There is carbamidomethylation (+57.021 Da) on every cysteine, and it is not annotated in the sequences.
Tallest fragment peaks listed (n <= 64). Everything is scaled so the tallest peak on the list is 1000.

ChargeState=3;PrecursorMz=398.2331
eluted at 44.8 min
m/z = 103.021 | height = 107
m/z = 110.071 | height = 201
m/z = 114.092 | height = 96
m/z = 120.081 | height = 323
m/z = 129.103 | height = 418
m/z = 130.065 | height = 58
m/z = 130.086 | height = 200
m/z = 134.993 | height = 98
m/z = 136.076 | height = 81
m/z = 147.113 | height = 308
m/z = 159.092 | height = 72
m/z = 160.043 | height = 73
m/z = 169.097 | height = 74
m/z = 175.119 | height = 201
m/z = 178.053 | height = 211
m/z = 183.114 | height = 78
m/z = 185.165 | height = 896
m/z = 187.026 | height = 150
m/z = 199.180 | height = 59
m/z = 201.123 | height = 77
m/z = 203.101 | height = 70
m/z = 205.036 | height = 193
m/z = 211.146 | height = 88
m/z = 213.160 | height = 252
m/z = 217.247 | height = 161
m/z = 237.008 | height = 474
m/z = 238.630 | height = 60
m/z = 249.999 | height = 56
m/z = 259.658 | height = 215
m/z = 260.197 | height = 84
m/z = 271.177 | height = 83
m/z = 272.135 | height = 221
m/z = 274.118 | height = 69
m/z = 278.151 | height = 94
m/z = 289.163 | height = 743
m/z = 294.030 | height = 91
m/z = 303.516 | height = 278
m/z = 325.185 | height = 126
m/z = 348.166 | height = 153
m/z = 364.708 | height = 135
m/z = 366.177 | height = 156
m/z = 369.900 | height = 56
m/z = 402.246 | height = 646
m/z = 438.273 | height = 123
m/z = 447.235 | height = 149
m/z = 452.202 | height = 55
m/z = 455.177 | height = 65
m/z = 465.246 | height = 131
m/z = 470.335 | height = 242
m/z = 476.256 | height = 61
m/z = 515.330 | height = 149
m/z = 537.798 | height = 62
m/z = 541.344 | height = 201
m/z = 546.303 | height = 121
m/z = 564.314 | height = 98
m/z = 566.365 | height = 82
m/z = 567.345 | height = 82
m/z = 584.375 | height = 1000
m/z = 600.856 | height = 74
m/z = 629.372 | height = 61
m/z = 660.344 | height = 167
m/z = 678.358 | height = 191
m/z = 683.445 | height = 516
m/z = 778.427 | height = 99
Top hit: EVHVVNLLNR [99%]
Formula: C52H89N17O15; Matched intensity: 29%; Bond coverage: 7 of 9; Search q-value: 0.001; Protein match: 6-phospho-beta-glucosidase (KB449_27195, A0ABT6TQU3); Measured neutral mass: 1191.677 Da
Explained peaks:
  289.163 y2
  402.246 y3
  272.135 y2-NH3
  110.071 immonium H
  175.119 y1
  678.358 b6
  660.344 b6-H2O
  366.177 b3
  348.166 b3-H2O
  515.330 y4
  447.235 b4-H2O
  465.246 b4
  546.303 b5-H2O
  564.314 b5
  201.123 a2
  629.372 y5

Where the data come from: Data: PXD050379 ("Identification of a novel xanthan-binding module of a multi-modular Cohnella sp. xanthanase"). The sample was obtained from Cohnella sp. Experimental condition: strain: 56 VKM B-36720; genome: JAZDQE000000000; material: culture supernatant (secretome); extract: in-gel tryptic digest. The peptides result from digestion with trypsin. Setup: Q Exactive HF, HCD.